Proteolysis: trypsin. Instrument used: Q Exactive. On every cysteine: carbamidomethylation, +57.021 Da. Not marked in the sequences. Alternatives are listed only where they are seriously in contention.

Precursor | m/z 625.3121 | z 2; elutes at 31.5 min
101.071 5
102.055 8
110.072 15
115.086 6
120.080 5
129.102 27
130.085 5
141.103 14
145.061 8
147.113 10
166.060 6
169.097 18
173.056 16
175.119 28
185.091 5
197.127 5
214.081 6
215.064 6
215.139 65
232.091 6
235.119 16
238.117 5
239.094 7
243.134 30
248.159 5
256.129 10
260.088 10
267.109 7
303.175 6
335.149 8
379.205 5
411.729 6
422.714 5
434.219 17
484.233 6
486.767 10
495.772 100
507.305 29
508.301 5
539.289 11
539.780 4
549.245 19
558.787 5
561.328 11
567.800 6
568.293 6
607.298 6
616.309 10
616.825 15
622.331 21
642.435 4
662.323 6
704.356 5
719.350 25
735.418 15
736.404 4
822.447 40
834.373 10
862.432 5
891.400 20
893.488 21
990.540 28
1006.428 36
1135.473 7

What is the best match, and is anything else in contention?
DGSPASLDGFRK (99%)

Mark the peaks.
495.772 y9^2; 822.447 y7; 507.305 y4; 990.540 y9; 129.102 y1-H2O; 622.331 y5; 893.488 y8; 169.097 int PA; 173.056 b2; 735.418 y6; 141.103 int PA-CO; 539.289 y10^2; 260.088 b3; 486.767 y9-H2O^2; 256.129 int SPA; 616.309 precursor-H2O^2; 147.113 y1; 145.061 a2; 411.729 y7^2; 567.800 y11^2; 232.091 a3; 120.080 imm(F); 130.085 y1-NH3; 238.117 int SPA-H2O; 185.091 int SP

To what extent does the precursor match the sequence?
-0.2 ppm, based on a calculated m/z of 625.3122.

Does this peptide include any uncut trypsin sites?
1 left uncut: after R11.

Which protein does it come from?
3-hydroxyacyl-CoA dehydrogenase type II (Short-chain type dehydrogenase/reductase) (FRAAL3518, Q0RJZ9), residues 99 to 110.

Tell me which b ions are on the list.
b2 and b3.